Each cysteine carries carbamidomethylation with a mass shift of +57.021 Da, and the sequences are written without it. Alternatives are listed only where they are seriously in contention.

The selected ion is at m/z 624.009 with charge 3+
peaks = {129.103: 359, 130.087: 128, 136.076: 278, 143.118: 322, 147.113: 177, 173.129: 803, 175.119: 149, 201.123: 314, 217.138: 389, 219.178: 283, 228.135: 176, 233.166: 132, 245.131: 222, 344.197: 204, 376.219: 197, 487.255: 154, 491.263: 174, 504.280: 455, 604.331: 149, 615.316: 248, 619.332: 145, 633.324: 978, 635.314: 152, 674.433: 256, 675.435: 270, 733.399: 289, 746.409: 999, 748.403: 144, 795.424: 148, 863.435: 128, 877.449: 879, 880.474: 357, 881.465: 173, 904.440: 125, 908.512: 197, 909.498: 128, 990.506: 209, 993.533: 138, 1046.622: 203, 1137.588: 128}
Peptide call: unknown

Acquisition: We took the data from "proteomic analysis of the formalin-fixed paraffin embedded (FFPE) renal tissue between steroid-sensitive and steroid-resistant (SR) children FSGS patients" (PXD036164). The sample analysed here came from Homo sapiens. The proteins underwent trypsin digestion. Acquired on Q Exactive HF with HCD.